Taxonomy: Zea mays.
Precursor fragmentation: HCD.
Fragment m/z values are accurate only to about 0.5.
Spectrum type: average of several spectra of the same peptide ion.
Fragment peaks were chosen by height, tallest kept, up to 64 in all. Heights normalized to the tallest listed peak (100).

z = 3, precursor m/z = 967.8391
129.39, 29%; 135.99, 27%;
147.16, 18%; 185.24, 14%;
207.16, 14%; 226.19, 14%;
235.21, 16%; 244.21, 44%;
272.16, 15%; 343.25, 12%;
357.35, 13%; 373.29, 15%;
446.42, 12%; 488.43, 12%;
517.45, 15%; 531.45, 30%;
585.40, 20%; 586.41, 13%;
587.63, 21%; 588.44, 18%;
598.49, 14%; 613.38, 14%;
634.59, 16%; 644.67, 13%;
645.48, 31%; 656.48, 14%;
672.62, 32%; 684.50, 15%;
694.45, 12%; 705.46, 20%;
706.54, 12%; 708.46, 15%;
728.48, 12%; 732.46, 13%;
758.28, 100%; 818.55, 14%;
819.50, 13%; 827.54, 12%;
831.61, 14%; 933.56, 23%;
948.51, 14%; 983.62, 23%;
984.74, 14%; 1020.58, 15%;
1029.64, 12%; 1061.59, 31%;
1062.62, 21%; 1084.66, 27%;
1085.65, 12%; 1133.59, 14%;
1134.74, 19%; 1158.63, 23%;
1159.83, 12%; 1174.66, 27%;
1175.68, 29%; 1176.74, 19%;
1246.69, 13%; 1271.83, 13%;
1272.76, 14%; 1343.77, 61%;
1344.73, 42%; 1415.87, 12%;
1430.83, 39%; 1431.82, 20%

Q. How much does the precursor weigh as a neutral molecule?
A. 2900.495 Da, obtained as 3 × (m/z − 1.00728).

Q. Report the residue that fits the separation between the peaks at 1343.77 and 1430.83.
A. That is a gap of 87.06, so it matches serine (S) (residue mass 87.03).

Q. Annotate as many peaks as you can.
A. 147.16 y1+; 207.16 a2+; 235.21 b2+; 446.42 y4+; 531.45 b9++ or y10++; 644.67 b11++; 656.48 b6-H2O+; 672.62 y13++; 705.46 y7+; 706.54 y7+ isotope; 818.55 y8+; 933.56 y9+; 948.51 b8+; 1061.59 y10+ or b9+; 1134.74 b21++; 1158.63 y11-NH3+; 1174.66 b10+; 1175.68 y11+; 1176.74 y11+ isotope; 1246.69 y12+; 1343.77 y13+; 1344.73 y13+ isotope; 1415.87 y26++; 1430.83 y14+; 1431.82 y14+ isotope

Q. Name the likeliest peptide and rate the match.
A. AYVDKPNC(+57.02)IILAISPANQDIATSDAIK (prob. 99%)

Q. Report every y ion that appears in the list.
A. y1, y4, y7, y8, y9, y11, y12, y13, y14 and y26.

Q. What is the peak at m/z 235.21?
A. m/z 235.21 corresponds to b2+, i.e. the first 2 residues (AY), charge 1+.

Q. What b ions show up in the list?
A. b2, b8, b10, b11 and b21.